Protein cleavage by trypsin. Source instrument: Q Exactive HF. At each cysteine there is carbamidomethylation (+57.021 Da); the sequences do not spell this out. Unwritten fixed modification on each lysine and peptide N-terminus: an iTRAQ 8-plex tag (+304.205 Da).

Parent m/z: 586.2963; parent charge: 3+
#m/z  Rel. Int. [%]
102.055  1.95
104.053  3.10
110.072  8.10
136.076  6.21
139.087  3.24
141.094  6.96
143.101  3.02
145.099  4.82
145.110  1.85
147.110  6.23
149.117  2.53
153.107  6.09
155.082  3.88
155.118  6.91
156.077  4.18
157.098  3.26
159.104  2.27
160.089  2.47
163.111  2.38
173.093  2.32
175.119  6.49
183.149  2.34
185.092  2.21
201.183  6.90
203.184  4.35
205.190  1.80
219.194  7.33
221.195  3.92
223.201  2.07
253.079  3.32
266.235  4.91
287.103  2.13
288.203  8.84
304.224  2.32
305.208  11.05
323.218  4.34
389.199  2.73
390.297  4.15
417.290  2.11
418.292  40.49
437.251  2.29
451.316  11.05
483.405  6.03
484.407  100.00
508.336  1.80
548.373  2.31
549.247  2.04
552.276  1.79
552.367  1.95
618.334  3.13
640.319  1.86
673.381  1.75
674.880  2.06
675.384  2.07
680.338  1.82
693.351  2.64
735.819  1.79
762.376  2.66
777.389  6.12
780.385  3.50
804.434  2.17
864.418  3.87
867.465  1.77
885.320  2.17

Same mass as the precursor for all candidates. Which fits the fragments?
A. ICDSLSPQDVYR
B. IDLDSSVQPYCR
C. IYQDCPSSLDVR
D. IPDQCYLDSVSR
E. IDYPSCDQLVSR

The answer is ICDSLSPQDVYR, option A. Counting the matched b and y ions gives 10 for A, 2 for B, 2 for C, 2 for D and 2 for E.

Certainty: 0.99
Annotation: 136.076 Imm-Y; 175.119 y1; 389.199 y6++; 390.297 a1; 418.292 b1; 437.251 y3; 552.276 y4; 680.338 y5; 693.351 b3; 762.376 b4-H2O; 777.389 y6; 780.385 b4; 864.418 y7